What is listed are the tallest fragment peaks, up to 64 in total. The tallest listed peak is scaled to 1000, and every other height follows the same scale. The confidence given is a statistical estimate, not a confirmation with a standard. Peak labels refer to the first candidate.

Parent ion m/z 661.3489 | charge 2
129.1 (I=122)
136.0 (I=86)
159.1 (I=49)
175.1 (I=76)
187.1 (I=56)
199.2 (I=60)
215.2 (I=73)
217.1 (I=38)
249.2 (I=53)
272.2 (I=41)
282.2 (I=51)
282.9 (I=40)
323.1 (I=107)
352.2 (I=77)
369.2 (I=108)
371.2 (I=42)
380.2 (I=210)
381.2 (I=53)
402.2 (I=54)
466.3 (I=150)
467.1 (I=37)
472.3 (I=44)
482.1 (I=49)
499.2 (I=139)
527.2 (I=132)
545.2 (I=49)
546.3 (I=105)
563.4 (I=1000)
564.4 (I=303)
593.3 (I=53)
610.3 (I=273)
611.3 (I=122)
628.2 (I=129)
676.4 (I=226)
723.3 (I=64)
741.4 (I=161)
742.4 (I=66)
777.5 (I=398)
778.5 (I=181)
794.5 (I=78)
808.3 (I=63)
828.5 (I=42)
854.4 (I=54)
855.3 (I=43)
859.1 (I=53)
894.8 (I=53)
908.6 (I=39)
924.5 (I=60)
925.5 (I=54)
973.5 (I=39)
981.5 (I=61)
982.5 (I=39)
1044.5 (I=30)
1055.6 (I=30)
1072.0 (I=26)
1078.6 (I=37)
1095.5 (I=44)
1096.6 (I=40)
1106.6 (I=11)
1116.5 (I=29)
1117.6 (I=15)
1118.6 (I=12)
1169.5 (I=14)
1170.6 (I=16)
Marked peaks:
175.1: y1
272.2: y2
369.2: y3
466.3: y4
563.4: y5
676.4: y6
777.5: y7
924.5: y8
981.5: y9
1095.5: y10
545.2: b5
352.2: y3-17
546.3: y5-17
1078.6: y10-17
323.1: b3-18
380.2: b4-18
527.2: b5-18
628.2: b6-18
741.4: b7-18
199.2: a2
828.5: a8
564.4: y5 13C
778.5: y7 13C
982.5: y9 13C
Candidate sequences:
1. EPNGFTLPPPPR, almost certain, 99%
Mods: none; Calculated mass: 1320.6826 Da; Precursor error: +0.5 ppm; Explained intensity: 63%; Bonds covered: 10 of 11; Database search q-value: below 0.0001; Protein: Epidermal growth factor receptor kinase substrate 8-like protein 3 (Eps8l3, Q91WL0); Location: 223-234; Species: Mus musculus; Neutral mass: 1320.683 Da; Order taken from the database: E1-P2

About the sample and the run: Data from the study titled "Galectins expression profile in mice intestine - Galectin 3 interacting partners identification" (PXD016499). Sample organism: Mus musculus. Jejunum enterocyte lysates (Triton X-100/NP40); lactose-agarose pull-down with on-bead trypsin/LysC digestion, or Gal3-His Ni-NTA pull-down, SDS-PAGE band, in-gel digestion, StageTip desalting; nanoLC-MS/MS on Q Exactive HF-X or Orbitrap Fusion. Sample details: strain: C57BL/6; material: jejunum enterocytes. Protein cleavage by trypsin. The method of fragmentation was HCD. Fragments were measured at unit resolution, so match them within 0.5 m/z.